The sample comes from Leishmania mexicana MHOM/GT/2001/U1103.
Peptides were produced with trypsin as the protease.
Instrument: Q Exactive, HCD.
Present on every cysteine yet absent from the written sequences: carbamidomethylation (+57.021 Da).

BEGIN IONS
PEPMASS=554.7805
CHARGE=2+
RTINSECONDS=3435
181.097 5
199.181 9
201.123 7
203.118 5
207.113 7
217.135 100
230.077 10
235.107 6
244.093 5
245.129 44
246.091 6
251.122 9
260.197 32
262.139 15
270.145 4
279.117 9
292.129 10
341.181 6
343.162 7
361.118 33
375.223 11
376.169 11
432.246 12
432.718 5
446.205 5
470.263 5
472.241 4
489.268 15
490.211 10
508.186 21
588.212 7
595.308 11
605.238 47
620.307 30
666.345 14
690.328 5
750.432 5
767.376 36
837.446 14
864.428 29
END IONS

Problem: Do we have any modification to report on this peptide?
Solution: No modification to report.

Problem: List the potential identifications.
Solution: IMPFMNDIK
Posterior probability: 0.99

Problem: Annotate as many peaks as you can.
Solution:
- 217.135: a2
- 230.077: internal ND
- 245.129: b2
- 246.091: internal MN
- 251.122: internal FM-CO
- 260.197: y2
- 279.117: internal FM
- 343.162: internal NDI
- 361.118: internal MND
- 375.223: y3
- 376.169: internal MPF
- 432.718: y7++
- 472.241: y4-NH3
- 489.268: y4
- 490.211: internal PFMN
- 508.186: internal FMND
- 605.238: internal PFMND
- 620.307: y5
- 767.376: y6
- 864.428: y7

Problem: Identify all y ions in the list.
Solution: y2, y3, y4, y5, y6 and y7.